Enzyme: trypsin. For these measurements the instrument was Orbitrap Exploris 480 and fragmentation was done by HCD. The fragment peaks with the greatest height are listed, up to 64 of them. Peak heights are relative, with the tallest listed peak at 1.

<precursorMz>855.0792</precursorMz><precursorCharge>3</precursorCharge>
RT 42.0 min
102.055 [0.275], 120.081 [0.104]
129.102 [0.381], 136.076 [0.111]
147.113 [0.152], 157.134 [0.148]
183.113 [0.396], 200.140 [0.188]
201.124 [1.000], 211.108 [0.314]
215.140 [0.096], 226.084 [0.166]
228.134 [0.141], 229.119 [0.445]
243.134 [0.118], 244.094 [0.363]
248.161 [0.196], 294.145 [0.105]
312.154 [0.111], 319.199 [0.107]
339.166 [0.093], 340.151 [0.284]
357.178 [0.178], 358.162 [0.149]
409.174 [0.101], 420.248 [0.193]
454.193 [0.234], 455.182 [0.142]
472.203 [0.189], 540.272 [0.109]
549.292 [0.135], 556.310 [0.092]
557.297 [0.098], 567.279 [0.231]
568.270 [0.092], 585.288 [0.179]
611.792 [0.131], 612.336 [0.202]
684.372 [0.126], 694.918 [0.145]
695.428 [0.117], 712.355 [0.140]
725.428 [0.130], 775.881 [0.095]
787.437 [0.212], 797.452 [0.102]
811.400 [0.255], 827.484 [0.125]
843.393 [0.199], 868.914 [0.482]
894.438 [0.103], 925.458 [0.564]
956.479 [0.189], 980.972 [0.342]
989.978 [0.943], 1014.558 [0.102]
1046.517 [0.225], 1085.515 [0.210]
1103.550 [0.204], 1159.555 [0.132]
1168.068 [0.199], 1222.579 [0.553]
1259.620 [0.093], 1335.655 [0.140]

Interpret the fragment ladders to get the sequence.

From precursor m/z 855.0792 and charge 3+, the neutral mass comes to 2562.216 Da.

Reading the y ions from the C-terminus, with water plus a proton (19.018) as the start:
y1 147.113: +128.095 = K
y2 248.161: +101.048 = T
y3 319.199: +71.038 = A
y4 420.248: +101.049 = T
y5 549.292: +129.044 = E
y6 712.355: +163.063 = Y
y7 843.393: +131.038 = M
y8 956.479: +113.086 = L/I
y9 1085.515: +129.036 = E
y10 1222.579: +137.064 = H
y11 1335.655: +113.076 = L/I
From the final y ion to the whole peptide (MH+): 1227.57 = an open gap

b ladder, starting at 1.007 for a proton, read from the N-terminus:
b2 229.119: +228.112 = a mass that would fit D + L/I, or E + V, or M + P
b3 358.162: +129.043 = E
b4 472.203: +114.041 = N
b5 585.288: +113.085 = L/I

From b 585.288, y 1335.655 and the neutral mass: 643.29 = an open gap

Partial sequence: <228.112>ENL<643.29>LHELMYETATK. L stands for leucine or isoleucine, which have the same mass.

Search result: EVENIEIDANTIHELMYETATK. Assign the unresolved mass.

EV weighs 228.111, for the gap of 228.112.
EIDANT weighs 643.281, for the gap of 643.29.
Total: 2562.216 Da calculated, 2562.216 Da from the precursor.

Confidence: 0.99
Ion assignments: 147.113: y(1), 248.161: y(2), 319.199: y(3), 420.248: y(4), 549.292: y(5), 712.355: y(6), 843.393: y(7), 956.479: y(8), 1085.515: y(9), 1222.579: y(10), 611.792: y(10)(2+), 1335.655: y(11), 775.881: y(13)(2+), 811.400: y(14)(2+), 868.914: y(15)(2+), 925.458: y(16)(2+), 989.978: y(17)(2+), 1046.517: y(18)(2+), 1103.550: y(19)(2+), 1168.068: y(20)(2+), 229.119: b(2), 358.162: b(3), 472.203: b(4), 585.288: b(5), 129.102: y(1)-H2O, 980.972: y(17)-H2O(2+), 1159.555: y(20)-NH3(2+), 211.108: b(2)-H2O, 340.151: b(3)-H2O, 454.193: b(4)-H2O, 455.182: b(4)-NH3, 567.279: b(5)-H2O, 102.055: a(1), 201.124: a(2), 557.297: a(5), 200.140: NI-CO internal, 215.140: TI internal, 226.084: EN-H2O internal, 228.134: NI internal, 243.134: IE internal, 244.094: EN internal, 339.166: ENI-H2O internal, 357.178: ENI internal, 136.076: imm. Y